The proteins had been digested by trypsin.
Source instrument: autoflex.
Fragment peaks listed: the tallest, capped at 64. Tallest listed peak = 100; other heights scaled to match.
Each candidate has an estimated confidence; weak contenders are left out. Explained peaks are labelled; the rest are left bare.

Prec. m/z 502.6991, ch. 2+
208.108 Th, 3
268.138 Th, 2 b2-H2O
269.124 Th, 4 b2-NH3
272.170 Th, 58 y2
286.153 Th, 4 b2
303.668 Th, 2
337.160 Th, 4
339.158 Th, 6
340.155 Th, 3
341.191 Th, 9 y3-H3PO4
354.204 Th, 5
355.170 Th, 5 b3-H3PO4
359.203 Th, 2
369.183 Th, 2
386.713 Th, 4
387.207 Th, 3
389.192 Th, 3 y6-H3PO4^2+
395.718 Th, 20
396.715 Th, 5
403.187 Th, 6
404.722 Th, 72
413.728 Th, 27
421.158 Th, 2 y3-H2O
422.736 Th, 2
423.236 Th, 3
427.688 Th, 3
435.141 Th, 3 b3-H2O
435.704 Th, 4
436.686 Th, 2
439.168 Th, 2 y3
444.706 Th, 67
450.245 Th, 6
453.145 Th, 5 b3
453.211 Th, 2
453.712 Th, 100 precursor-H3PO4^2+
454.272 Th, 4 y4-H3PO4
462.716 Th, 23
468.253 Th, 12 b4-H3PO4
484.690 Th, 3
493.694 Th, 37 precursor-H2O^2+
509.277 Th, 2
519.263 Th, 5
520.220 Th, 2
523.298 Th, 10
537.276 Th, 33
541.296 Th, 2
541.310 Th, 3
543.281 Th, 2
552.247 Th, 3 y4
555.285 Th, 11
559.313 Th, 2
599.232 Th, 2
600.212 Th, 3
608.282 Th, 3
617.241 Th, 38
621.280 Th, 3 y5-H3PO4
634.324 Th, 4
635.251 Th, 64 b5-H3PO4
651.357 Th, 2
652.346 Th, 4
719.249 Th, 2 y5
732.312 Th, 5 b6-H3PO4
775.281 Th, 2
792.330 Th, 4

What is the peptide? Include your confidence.
ERS(ph)LS(ph)PR
Posterior probability: 0.99

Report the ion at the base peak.
It is precursor-H3PO4^2+ at m/z 453.712: the whole peptide after loss of phosphoric acid.